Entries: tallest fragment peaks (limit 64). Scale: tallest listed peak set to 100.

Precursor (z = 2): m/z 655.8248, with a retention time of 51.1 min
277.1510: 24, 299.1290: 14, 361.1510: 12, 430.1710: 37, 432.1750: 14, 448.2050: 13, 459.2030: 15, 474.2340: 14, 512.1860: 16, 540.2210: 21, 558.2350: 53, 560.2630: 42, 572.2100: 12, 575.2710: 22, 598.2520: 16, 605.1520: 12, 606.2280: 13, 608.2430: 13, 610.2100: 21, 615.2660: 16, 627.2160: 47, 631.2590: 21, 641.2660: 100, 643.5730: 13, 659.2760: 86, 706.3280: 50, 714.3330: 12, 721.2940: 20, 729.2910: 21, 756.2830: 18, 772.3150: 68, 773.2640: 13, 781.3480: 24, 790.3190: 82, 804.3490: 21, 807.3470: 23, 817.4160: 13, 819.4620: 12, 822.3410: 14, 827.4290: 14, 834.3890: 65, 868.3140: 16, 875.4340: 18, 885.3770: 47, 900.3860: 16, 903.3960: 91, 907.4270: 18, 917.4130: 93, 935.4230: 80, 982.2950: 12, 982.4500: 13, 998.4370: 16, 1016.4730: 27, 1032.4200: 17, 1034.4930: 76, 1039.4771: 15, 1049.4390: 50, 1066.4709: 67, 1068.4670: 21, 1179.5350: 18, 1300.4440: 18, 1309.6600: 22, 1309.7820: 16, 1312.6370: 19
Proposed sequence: IYPSNMQTMLL
How sure: 0.99
Calculated monoisotopic mass: 1309.6410 Da
Mass error: -4.6 ppm
Intensity explained: 42%
Cleavages seen: 7 of 10
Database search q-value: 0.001
Precursor neutral mass: 1309.635 Da
Order not shown by the fragments: I1-Y2, P3-N5
Identified fragments:
b2	277.1510
int(PSN)	299.1290
int(MQT)	361.1510
int(PSNM)	430.1710
int(QTML)	474.2340
b5-NH3	558.2350
b5	575.2710
int(PSNMQT)	659.2760
b6	706.3280
b7	834.3890
a8	907.4270
b8-H2O	917.4130
b8	935.4230
y9-H2O	1016.4730
y9	1034.4930
b9-NH3	1049.4390
b9	1066.4709
b10	1179.5350

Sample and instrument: The origin of the sample is Homo sapiens. Experimental condition: material: pleural effusion cells; clinical group: epithelioid malignant pleural mesothelioma; extract: HLA class I peptides (W6/32 immunoprecipitation). Protease treatment was omitted before the peptides were measured. These spectra were measured on Bruker Daltonics timsTOF series.